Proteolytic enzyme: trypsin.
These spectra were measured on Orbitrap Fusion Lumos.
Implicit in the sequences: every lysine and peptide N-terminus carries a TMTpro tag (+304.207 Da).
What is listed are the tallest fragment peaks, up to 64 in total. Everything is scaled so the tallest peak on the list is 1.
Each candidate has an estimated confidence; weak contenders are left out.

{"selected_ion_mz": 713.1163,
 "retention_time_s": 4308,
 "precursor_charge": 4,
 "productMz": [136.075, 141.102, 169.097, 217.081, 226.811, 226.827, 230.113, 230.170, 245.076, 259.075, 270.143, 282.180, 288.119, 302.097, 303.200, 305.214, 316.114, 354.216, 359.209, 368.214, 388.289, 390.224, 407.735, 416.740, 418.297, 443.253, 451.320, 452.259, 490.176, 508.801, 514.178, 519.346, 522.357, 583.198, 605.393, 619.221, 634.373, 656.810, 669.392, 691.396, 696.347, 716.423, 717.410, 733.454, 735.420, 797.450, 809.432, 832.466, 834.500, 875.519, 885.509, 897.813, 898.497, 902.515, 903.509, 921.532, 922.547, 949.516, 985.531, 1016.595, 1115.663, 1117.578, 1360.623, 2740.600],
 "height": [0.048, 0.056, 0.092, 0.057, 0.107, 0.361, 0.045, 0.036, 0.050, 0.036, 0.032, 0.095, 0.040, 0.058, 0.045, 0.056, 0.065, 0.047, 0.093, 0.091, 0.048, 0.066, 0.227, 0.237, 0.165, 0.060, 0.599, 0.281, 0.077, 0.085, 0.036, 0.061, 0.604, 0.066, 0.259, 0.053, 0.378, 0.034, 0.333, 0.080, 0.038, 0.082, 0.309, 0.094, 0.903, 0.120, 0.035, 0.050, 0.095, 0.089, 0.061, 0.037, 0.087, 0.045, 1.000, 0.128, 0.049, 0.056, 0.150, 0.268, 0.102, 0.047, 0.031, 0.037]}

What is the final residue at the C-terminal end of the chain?
Lysine (K).

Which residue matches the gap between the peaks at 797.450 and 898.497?
With a residue mass of 101.048, threonine (T) matches the gap of 101.047.

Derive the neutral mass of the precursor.
2848.436 Da. Working: subtract the proton mass 1.00728 from the m/z, then multiply by 4.

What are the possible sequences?
LTDTPAIVSTDADEMSTQM(+15.99)AK
Estimated probability: 99%
Other contenders: none

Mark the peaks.
141.102 (internal PA-CO), 169.097 (internal PA), 217.081 (internal TD), 230.113 (internal TQ), 245.076 (internal DE), 270.143 (internal TPA), 282.180 (internal PAI), 288.119 (internal TDA), 302.097 (internal DAD), 305.214 (tag ion), 316.114 (internal ADE), 418.297 (b1), 451.320 (y1), 519.346 (b2), 522.357 (y2), 605.393 (y3-CH4SO), 634.373 (b3), 669.392 (y3), 717.410 (b4-H2O), 733.454 (y4-CH4SO), 735.420 (b4), 797.450 (y4), 832.466 (b5), 834.500 (y5-CH4SO), 875.519 (a6), 898.497 (y5), 903.509 (b6), 921.532 (y6-CH4SO), 985.531 (y6), 1016.595 (b7), 1115.663 (b8)

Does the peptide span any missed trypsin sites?
Zero missed sites.

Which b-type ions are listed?
b1, b2, b3, b4, b5, b6, b7 and b8.

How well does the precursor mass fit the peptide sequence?
By calculation the m/z is 713.1156, which means an error of +1.0 ppm.

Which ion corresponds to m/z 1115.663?
The peak at m/z 1115.663 comes from b8, that is, the first 8 residues (LTDTPAIV), charge 1+.